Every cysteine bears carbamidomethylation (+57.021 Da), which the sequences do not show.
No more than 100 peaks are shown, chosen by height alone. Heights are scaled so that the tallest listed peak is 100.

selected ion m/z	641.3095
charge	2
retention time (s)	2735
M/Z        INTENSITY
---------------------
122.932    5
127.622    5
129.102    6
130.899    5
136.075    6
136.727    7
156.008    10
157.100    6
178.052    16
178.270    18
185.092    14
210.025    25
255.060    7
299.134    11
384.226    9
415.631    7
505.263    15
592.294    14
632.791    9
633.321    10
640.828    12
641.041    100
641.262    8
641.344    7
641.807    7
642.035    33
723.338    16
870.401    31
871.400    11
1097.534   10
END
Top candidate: SPNLFMSPSSSK [0.99]
Formula: C55H88N14O19S | Calculated mass: 1280.6071 Da | Cleavages seen: 6 of 11 | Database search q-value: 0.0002 | Source protein: Predicted gene, 50092 (Gm50092, A0A3Q4EGK1) | Protein positions: 80-91 | Neutral mass: 1280.604 Da | Residues the ladder does not order: S1-P2, P8-K12
Fragment assignments:
505.263  y5
592.294  y6
723.338  y7
870.401  y8
1097.534  y10
185.092  b2
299.134  b3
129.102  y1-H2O
157.100  a2
632.791  parent-NH3++
871.400  y8 isotope

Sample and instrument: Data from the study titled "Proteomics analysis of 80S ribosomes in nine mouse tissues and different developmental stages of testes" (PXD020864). The sample under study is from Mus musculus. Experimental condition: material: testis; time: 4 weeks postnatal; extract: 80S ribosome (monosome) proteins. Protease for the digest: trypsin. These are HCD spectra acquired on Orbitrap Fusion Lumos.